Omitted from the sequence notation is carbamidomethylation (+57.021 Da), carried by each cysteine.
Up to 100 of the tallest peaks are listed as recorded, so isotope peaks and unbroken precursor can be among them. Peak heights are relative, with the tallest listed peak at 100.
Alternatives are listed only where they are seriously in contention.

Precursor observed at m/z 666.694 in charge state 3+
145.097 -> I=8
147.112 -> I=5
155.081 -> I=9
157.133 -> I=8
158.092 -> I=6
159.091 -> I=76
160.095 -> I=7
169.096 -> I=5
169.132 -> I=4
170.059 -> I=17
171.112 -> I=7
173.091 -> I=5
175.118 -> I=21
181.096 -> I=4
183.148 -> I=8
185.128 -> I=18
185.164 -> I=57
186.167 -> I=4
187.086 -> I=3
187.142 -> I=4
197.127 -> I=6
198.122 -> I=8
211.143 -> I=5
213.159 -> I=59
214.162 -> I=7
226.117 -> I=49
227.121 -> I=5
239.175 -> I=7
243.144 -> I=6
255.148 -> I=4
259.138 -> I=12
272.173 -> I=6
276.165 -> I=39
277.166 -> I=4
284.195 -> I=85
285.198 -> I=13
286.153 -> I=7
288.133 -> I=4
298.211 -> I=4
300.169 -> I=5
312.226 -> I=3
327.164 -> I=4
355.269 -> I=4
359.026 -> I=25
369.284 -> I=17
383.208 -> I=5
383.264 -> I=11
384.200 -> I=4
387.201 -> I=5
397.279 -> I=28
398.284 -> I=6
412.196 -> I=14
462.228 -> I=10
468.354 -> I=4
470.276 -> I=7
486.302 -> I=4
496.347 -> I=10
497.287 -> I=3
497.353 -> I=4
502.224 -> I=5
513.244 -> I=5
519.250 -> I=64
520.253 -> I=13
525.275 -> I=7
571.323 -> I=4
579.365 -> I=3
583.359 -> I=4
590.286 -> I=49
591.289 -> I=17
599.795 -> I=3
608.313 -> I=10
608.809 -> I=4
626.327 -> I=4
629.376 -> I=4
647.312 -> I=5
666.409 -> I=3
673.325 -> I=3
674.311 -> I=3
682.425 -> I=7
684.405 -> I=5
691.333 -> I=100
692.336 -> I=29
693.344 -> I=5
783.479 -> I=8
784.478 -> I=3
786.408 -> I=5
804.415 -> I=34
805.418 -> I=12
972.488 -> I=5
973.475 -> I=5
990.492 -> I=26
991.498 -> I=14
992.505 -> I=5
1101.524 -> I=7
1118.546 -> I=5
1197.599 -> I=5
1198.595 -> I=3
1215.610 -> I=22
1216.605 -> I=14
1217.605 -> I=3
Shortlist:
#1 LVALVWTPQWLTAGGETR, probability 0.99
PTMs: none
Calculated mass: 1997.0734 Da
Cleavages seen: 15 of 17
Organism: Nitrospira moscoviensis
Neutral mass: 1997.060 Da
Order not fixed by the main ion series: L1-V2, G15-E16
Assignments:
y(7)+ 691.333
b(3)+ 284.195
imm(W) 159.091
y(5)+ 519.250
b(2)+ 213.159
a(2)+ 185.164
int(PQ) 226.117
y(6)+ 590.286
y(2)+ 276.165
y(8)+ 804.415
y(7)+ 13C 692.336
b(4)+ 397.279
y(9)+ 990.492
y(11)+ 1215.610
y(1)+ 175.118
int(AL) 185.128
y(6)+ 13C 591.289
a(4)+ 369.284
int(PQW) 412.196
y(11)+ 13C 1216.605
y(9)+ 13C 991.498
y(5)+ 13C 520.253
b(3)+ 13C 285.198
y(2)-NH3+ 259.138
y(8)+ 13C 805.418
int(VALV) 383.264
y(4)+ 462.228
b(5)+ 496.347
int(TA-H2O) 155.081
int(AL-CO) 157.133
int(PQ-CO) 198.122
b(7)+ 783.479
int(TA-CO) 145.097
imm(W) 13C 160.095
int(VA) 171.112
b(2)+ 13C 214.162
b(6)+ 682.425
int(ALVW) 470.276
y(10)-NH3+ 1101.524
int(VW) 286.153
int(PQWL) 525.275
y(1)-NH3+ 158.092
int(WL-CO) 272.173
b(4)+ 13C 398.284
y(7)+ 13C2 693.344
int(VWT) 387.201
int(TA) 173.091
y(9)-NH3+ 973.475
int(WTPQ) 513.244
y(9)-H2O+ 972.488
y(11)-H2O+ 1197.599
int(PQ) 13C 227.121
y(10)+ 1118.546
int(WL) 300.169
y(8)-H2O+ 786.408
y(5)-NH3+ 502.224
y(9)+ 13C2 992.505
int(WT) 288.133
b(5)+ 13C 497.353
y(2)+ 13C 277.166
int(PQWLT) 626.327
a(2)+ 13C 186.167
int(TPQ) 327.164
a(5)+ 468.354
b(7)+ 13C 784.478
y(7)-NH3+ 674.311
y(11)-H2O+ 13C 1198.595
y(11)+ 13C2 1217.605
y(11)-NH3++ 599.795
y(7)-H2O+ 673.325

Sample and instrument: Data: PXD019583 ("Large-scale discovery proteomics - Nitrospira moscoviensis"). Sample: Nitrospira moscoviensis. The sample: run type: fraction series; strain: M-1; genome: NZ_CP011801.1; material: cells; medium: NOB mineral salts medium with nitrite; setting: membrane bioreactor, steady state; extract: soluble protein fraction, high pH reversed-phase fractionated; fraction: high pH fraction 8. Enzymatic digestion was performed using trypsin. Run on Q Exactive.